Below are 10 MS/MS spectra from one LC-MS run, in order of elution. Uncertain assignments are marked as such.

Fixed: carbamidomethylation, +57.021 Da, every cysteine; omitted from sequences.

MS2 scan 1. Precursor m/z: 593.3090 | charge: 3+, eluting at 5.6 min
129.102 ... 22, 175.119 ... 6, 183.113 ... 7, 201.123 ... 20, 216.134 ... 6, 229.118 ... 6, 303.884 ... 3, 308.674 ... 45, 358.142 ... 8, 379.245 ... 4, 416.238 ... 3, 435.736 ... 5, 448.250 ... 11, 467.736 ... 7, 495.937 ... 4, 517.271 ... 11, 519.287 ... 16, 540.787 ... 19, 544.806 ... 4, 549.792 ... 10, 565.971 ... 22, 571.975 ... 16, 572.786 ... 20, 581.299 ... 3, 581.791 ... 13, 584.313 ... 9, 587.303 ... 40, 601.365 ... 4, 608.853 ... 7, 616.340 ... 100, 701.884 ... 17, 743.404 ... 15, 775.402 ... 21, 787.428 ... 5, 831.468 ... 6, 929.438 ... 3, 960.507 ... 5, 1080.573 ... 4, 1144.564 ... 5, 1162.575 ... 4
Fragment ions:
616.34	y6
308.67	y6²⁺
587.30	precursor-H2O³⁺
775.40	y14²⁺
201.12	a2
572.79	b10-H2O²⁺
701.88	y13²⁺
571.98	precursor-CH4SO³⁺
519.29	y5
743.40	y14-CH4SO²⁺
581.79	b10²⁺
448.25	y4
517.27	y14³⁺
358.14	b3-H2O
608.85	y11²⁺
831.47	y8
216.13	internal SK
229.12	b2
175.12	y1
1144.56	b10-H2O
960.51	y9
1162.58	b10
544.81	y10²⁺
929.44	b8-H2O
416.24	y8²⁺
Interpretation: EVM[Oxidation]GEKKESKPAATTR (prob. 99%)
Molecular formula: C73H128N22O27S
Precursor error: +0.7 ppm
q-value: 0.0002
Organism: Homo sapiens

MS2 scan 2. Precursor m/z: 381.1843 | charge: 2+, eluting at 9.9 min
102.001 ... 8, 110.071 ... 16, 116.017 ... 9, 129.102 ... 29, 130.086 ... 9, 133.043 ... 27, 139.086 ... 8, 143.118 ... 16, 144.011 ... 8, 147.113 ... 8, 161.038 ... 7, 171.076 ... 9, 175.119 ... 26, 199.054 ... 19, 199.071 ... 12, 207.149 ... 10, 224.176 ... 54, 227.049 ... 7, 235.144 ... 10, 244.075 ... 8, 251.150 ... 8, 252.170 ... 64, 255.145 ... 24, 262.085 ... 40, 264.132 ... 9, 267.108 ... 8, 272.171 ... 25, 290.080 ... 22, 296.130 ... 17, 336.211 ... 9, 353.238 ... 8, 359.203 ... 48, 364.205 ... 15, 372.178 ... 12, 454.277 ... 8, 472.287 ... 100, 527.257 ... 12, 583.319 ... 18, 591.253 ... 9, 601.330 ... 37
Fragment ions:
175.12	y1
296.13	y5²⁺
143.12	a2
527.26	y5-CH4SO
372.18	precursor-H2O²⁺
264.13	y5-CH4SO²⁺
591.25	y5
Interpretation: GLPM[Oxidation]DGR (prob. 90%)
Molecular formula: C30H52N10O11S
Precursor error: +0.4 ppm
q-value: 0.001
Organism: Homo sapiens

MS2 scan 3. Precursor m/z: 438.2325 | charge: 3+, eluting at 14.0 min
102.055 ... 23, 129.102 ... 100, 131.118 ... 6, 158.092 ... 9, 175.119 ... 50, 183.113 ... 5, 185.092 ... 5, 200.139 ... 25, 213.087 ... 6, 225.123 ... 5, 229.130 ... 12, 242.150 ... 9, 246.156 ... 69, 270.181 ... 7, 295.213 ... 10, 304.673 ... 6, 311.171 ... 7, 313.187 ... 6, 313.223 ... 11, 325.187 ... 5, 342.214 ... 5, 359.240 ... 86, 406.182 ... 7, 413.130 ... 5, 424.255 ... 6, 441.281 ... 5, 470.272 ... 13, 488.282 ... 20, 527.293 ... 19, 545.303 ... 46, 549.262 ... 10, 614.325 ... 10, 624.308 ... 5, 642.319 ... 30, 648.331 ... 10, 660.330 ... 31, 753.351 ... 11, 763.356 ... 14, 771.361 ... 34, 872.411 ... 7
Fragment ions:
129.10	y1-H2O
771.36	b7-H2O
660.33	b6
642.32	b6-H2O
200.14	b2
102.06	E immonium
313.22	b3
295.21	b3-H2O
872.41	b8-H2O
424.26	b4-H2O
183.11	b2-NH3
Interpretation: AKLESMETYLK (prob. 90%)
Molecular formula: C58H97N13O19S
Precursor error: +0.9 ppm
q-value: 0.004
Organism: Homo sapiens

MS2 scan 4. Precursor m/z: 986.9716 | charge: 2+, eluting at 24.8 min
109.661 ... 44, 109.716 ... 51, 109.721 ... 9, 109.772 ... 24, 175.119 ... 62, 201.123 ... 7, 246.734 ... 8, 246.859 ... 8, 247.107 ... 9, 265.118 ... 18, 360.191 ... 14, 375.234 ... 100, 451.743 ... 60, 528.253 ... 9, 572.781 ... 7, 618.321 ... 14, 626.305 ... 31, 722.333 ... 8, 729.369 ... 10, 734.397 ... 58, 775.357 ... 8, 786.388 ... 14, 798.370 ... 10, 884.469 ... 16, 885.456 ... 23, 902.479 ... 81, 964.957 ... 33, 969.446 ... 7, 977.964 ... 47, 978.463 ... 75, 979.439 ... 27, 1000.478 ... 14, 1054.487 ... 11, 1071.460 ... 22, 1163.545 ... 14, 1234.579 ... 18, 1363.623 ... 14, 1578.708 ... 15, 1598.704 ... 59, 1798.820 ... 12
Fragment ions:
375.23	y3
902.48	y7
978.46	precursor-NH3²⁺
175.12	y1
1598.70	b13
977.96	precursor-H2O²⁺
626.31	y10²⁺
885.46	y7-NH3
1071.46	b9
1234.58	y10-NH3
265.12	b2
884.47	y7-H2O
1578.71	y13-NH3
1000.48	y8-NH3
1363.62	y11-NH3
618.32	y5
1163.55	y9-NH3
360.19	b3-H2O
1798.82	b15
798.37	y13²⁺
247.11	b2-H2O
528.25	internal DQRQ
775.36	b7-H2O
722.33	b6
201.12	internal IS
Interpretation: YTISQEAYDQRQDTVR (prob. 90%)
Molecular formula: C83H129N25O31
Precursor error: +0.0 ppm
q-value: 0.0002
Organism: Homo sapiens

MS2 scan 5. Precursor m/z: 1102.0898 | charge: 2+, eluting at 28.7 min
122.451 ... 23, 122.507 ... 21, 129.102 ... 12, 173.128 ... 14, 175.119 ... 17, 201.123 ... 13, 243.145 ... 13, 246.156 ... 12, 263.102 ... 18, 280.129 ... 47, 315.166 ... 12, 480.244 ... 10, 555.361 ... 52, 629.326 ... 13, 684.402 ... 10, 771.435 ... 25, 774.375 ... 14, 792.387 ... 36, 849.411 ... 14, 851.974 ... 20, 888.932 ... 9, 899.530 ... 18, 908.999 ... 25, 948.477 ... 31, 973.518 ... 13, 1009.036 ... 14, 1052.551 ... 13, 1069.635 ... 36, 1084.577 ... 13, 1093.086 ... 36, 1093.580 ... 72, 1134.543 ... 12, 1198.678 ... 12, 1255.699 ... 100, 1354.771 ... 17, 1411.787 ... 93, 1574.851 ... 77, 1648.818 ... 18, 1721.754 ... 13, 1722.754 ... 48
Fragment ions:
1255.70	y12
1411.79	y14
1574.85	y15
1093.58	precursor-NH3²⁺
555.36	y5
1093.09	precursor-H2O²⁺
792.39	b7
1069.64	y10
948.48	b9
909.00	y17²⁺
771.44	y7
851.97	y16²⁺
899.53	y8
1648.82	b16
1354.77	y13
175.12	y1
849.41	b8
1009.04	y19²⁺
774.38	b7-H2O
973.52	y18²⁺
1052.55	y20²⁺
243.15	internal NK
629.33	b6
1198.68	y11
246.16	y2
1134.54	b11
684.40	y6
Interpretation: VSAENKYGVGEGLKSEPIVAR (prob. 99%)
Molecular formula: C96H159N27O32
Precursor error: +0.3 ppm
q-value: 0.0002
Organism: Homo sapiens

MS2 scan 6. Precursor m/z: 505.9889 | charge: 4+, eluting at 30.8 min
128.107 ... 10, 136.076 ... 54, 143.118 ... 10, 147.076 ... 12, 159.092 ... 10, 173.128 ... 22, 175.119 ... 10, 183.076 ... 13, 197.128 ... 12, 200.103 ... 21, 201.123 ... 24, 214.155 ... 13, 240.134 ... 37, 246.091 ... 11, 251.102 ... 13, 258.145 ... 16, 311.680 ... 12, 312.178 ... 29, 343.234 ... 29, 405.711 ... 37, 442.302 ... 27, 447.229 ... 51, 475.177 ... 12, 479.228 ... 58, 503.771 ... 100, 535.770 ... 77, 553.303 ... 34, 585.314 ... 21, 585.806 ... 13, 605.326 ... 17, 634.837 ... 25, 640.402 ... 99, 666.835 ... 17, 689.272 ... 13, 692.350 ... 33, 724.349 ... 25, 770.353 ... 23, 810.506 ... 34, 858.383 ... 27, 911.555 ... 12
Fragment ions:
503.77	y9-CH4SO²⁺
535.77	y9²⁺
479.23	y8²⁺
136.08	Y immonium
447.23	y8-CH4SO²⁺
405.71	y7²⁺
692.35	y12-CH4SO²⁺
724.35	y12²⁺
634.84	y11-CH4SO²⁺
666.84	y11²⁺
605.33	y5-NH3
689.27	b7
147.08	a2
475.18	b5
311.68	y5²⁺
175.12	y1
Interpretation: SSENGVDYVIM[Oxidation]GMPHRGR (prob. 95%)
Molecular formula: C83H133N27O28S2
Precursor error: +0.5 ppm
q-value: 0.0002
Organism: Homo sapiens

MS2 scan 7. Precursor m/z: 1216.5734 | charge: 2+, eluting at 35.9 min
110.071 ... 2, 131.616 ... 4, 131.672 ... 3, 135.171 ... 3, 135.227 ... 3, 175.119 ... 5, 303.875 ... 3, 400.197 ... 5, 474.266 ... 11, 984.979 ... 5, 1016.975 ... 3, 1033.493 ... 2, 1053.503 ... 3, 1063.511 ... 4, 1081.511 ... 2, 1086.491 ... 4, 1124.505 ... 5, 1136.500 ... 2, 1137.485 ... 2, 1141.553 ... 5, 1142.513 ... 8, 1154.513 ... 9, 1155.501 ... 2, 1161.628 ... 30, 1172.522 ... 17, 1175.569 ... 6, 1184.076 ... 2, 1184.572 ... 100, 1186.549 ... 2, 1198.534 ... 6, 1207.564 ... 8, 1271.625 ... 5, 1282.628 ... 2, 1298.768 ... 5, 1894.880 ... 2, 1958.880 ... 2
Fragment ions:
1184.57	precursor-CH4SO²⁺
474.27	y4
1207.56	precursor-H2O²⁺
400.20	b3
984.98	y17-CH4SO²⁺
175.12	y1
1016.98	y17²⁺
1894.88	b16-CH4SO
1958.88	b16
110.07	H immonium
1282.63	b11
Interpretation: YVHPLTEEAIEEM[Oxidation]ERDGLER (prob. 60%)

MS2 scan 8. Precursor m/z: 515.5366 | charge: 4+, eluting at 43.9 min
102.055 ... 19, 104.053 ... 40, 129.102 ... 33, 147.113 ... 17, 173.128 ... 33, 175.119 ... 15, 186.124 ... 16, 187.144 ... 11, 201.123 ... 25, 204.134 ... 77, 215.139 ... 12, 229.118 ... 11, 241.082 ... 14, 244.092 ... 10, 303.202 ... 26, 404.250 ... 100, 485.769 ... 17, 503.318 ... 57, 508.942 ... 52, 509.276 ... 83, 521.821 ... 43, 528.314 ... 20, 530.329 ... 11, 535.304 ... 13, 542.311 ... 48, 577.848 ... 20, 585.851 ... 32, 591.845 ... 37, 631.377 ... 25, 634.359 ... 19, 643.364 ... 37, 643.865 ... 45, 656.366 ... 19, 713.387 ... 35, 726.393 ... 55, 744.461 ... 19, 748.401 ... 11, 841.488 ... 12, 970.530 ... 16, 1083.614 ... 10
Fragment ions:
404.25	y4
204.13	y2
503.32	y5
542.31	b9²⁺
104.05	M immonium
591.85	b10²⁺
713.39	b12²⁺
129.10	y1-H2O
173.13	internal VT-CO
303.20	y3
201.12	internal VT
656.37	b11²⁺
634.36	y6
102.06	E immonium
485.77	b8²⁺
147.11	y1
186.12	b3²⁺
970.53	b8
215.14	b2
841.49	b7
187.14	a2
748.40	y7
229.12	internal VE
244.09	internal DQ
1083.61	b9
Interpretation: TLRKDQVELVENMVTVGK (prob. 99%)
Molecular formula: C88H155N25O29S
Precursor error: +1.4 ppm
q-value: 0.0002
Organism: Homo sapiens

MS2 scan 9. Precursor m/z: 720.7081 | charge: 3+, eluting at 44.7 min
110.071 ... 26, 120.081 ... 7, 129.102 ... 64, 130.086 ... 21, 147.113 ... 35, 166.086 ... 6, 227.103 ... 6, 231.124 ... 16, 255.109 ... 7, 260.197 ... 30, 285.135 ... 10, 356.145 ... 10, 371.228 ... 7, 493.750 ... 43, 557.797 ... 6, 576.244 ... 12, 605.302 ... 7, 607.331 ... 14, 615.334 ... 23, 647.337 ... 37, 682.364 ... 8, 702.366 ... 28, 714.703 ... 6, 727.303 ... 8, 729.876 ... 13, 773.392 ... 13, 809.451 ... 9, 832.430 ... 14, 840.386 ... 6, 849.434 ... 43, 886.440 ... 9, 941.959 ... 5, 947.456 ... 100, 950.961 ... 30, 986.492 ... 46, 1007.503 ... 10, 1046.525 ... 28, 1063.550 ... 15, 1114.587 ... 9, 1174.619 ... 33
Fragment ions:
947.46	b8
129.10	y1-H2O
986.49	y8
849.43	y7
493.75	y8²⁺
647.34	b11-H2O²⁺
147.11	y1
1174.62	b10
260.20	y2
950.96	b16²⁺
702.37	y6
1046.53	b9
110.07	H immonium
615.33	y5
130.09	y1-NH3
607.33	y10²⁺
832.43	b7
773.39	b13²⁺
729.88	b12²⁺
1007.50	b17²⁺
285.14	internal HF
356.15	internal PEE
1114.59	y9
886.44	b15²⁺
682.36	y17³⁺
371.23	y3-H2O
120.08	F immonium
255.11	b2-NH3
605.30	b5
557.80	y9²⁺
714.70	precursor-H2O³⁺
227.10	internal PE
941.96	b16-H2O²⁺
Interpretation: DRFSVNLDVKHFSPEELK (prob. 99%)
Molecular formula: C97H150N26O30
Precursor error: +0.6 ppm
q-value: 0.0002
Organism: Homo sapiens

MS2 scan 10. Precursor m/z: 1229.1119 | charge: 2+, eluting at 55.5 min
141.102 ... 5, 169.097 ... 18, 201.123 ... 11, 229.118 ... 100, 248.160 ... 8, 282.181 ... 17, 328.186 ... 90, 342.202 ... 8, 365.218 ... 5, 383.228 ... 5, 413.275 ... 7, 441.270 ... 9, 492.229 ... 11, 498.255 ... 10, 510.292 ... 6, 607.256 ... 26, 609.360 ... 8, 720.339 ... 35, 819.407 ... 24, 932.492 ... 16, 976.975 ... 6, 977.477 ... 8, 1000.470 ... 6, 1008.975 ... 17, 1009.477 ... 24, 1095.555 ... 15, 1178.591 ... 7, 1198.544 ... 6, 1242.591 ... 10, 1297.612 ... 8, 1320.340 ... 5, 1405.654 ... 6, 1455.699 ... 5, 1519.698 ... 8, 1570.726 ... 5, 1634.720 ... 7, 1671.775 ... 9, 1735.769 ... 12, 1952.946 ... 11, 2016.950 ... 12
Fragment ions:
229.12	b2
328.19	b3
720.34	y6
607.26	y5
1009.48	y17²⁺ iso1
819.41	y7
169.10	internal PA
1008.98	y17²⁺
282.18	internal LPA
932.49	y8
1095.56	y9
1735.77	y14
2016.95	y17
492.23	y4
201.12	a2
1952.95	y17-CH4SO
498.26	internal PALTD
1242.59	y10
441.27	b4
1671.78	y14-CH4SO
609.36	b6
977.48	y17-CH4SO²⁺ iso1
1519.70	y12
342.20	internal EVL
248.16	y2
413.28	a4
1178.59	y10-CH4SO
1634.72	y13
1000.47	y17-NH3²⁺
1405.65	y11
976.98	y17-CH4SO²⁺
1570.73	y13-CH4SO
141.10	internal PA-CO
1455.70	y12-CH4SO
383.23	internal PALT
Interpretation: VEVLPALTDNYM[Oxidation]YLVIDDETK (prob. 99%)
Molecular formula: C110H173N23O38S
Precursor error: +2.4 ppm
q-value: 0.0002
Organism: Homo sapiens

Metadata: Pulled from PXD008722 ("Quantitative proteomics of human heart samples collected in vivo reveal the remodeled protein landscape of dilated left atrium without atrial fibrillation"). Sample from Homo sapiens. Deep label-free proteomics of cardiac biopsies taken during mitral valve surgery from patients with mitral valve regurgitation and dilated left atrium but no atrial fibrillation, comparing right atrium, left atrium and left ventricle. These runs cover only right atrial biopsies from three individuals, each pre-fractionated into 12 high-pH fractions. Experimental condition: material: right atrium biopsy; clinical group: mitral valve regurgitation; fraction: 9. Enzyme: trypsin. Instrument: Q Exactive (fragmentation by HCD).